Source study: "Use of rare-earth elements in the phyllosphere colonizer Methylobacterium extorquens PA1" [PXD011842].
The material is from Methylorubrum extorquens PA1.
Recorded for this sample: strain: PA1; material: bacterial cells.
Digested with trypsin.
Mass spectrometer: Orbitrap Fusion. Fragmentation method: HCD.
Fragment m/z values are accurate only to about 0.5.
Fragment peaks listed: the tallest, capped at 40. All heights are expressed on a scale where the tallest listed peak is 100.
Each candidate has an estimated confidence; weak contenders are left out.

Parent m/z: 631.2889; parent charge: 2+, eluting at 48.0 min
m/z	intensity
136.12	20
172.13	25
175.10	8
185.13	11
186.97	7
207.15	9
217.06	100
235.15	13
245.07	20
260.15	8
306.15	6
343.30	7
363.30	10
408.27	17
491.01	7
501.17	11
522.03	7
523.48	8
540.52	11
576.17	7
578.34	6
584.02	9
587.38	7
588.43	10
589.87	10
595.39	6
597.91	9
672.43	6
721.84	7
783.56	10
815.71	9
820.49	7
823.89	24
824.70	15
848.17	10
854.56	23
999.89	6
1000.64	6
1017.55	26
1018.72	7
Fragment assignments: 175.10: y1 +R, 306.15: y2 +M, 540.52: y4 +AY, 783.56: y6 +NE, 854.56: y7 +A, 1017.55: y8 +Y, 245.07: b2 +MI, 408.27: b3 +Y, 523.48: y4-NH3, 1000.64: y8-NH3, 576.17: b5-NH3, 217.06: a2, 136.12: Imm-Y, 1018.72: y8 isotope
Leading candidate: MIYANEAYMR
Confidence: confident
Elemental formula: C55H84N14O16S2
Calculated mass: 1260.5631 Da
Mass error: +0.1 ppm
Share of listed intensity explained: 51%
Bonds covered: 6 of 9
Measured neutral mass: 1260.563 Da
Residues the ladder does not order: M1-I2, N5-E6, A7-Y8